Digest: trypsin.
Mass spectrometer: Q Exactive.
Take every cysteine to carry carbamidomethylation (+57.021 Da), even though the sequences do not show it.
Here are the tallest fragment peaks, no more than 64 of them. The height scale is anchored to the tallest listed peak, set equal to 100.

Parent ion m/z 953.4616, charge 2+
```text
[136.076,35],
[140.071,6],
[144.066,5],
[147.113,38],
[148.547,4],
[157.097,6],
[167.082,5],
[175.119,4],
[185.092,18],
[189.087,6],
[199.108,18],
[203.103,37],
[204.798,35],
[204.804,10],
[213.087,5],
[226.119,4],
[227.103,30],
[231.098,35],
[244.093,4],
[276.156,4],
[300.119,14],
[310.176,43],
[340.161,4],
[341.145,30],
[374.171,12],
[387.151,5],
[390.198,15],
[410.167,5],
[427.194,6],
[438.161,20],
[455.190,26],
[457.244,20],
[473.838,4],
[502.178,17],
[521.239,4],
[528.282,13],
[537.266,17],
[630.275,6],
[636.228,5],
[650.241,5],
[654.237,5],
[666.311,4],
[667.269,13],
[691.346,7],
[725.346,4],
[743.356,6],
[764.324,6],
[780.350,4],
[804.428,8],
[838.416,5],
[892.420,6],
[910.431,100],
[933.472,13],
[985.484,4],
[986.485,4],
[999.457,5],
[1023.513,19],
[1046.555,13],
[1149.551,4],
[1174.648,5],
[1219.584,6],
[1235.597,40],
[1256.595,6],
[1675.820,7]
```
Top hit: TEPSDSDKLELYAFYK (99%)
PTMs: none; Elemental formula: C87H128N18O30; Calculated mass: 1904.9044 Da; Precursor error: +2.2 ppm; Matched intensity: 38%; Bond coverage: 10 of 15; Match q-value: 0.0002; Observed mass: 1904.909 Da; Order not shown by the fragments: T1-E2, P3-D7
Assignments: 147.113 = y1, 310.176 = y2, 457.244 = y3, 528.282 = y4, 691.346 = y5, 804.428 = y6, 933.472 = y7, 1046.555 = y8, 1174.648 = y9, 1675.820 = y14, 838.416 = y14(2+), 231.098 = b2, 725.346 = b13(2+), 213.087 = b2-18, 203.103 = a2, 300.119 = internal-PSD, 387.151 = internal-PSDS, 502.178 = internal-PSDSD, 630.275 = internal-PSDSDK, 136.076 = imm. Y